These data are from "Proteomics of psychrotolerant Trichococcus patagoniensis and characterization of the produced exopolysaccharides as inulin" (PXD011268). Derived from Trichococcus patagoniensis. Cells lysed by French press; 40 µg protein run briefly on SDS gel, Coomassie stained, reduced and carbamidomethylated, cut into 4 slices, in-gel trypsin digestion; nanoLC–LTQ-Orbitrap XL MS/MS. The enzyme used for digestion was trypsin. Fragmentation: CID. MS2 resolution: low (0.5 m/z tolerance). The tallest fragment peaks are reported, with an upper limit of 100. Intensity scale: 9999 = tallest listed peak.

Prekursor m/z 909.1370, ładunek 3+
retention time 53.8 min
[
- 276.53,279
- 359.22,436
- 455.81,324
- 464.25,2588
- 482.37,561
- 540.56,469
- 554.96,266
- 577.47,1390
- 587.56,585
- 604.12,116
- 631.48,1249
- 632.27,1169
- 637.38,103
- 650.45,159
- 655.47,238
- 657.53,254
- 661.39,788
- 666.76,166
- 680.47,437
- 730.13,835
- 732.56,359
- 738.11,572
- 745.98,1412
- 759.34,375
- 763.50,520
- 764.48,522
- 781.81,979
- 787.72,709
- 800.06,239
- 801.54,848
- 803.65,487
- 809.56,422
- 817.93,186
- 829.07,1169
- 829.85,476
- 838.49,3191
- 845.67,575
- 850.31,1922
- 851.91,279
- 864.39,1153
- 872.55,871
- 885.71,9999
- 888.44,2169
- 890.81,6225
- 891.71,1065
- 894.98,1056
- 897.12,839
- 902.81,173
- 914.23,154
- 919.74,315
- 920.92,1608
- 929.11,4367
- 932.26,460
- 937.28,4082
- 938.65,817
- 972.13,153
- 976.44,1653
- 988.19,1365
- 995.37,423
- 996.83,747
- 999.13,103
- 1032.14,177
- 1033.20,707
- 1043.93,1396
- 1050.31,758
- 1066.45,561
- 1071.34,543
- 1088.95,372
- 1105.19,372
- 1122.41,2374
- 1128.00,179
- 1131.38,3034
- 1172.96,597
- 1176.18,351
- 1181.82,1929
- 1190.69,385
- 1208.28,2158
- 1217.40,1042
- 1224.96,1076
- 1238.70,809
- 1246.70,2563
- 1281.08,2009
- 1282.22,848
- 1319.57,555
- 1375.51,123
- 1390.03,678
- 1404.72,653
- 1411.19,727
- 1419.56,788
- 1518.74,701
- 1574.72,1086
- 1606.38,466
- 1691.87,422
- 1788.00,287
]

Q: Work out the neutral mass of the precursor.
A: The m/z less the proton mass (1.00728), all multiplied by 3, is 2724.389 Da.

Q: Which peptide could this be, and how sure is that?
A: IYTALVEGEIKNDAGTISSWLTESK
P(correct): 0.99

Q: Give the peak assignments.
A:
m/z 464.25: y4
m/z 577.47: y5
m/z 631.48: y12-H2O++
m/z 661.39: b6
m/z 745.98: y14-H2O++
m/z 759.34: b14++
m/z 763.50: y6
m/z 838.49: b16++
m/z 850.31: y7
m/z 885.71: b17-H2O++
m/z 894.98: b17++
m/z 937.28: y8
m/z 938.65: b18++
m/z 976.44: b9
m/z 1033.20: y19++
m/z 1050.31: y9
m/z 1122.41: b21-H2O++
m/z 1131.38: b21++
m/z 1181.82: b22++
m/z 1208.28: y11
m/z 1217.40: b11
m/z 1224.96: y23++
m/z 1246.70: b23++
m/z 1281.08: b24-H2O++
m/z 1574.72: b15

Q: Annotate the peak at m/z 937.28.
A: Identity of m/z 937.28: y8 - the last 8 residues (SSWLTESK), charge 1+.

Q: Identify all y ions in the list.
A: y4, y5, y6, y7, y8, y9, y11, y19 and y23.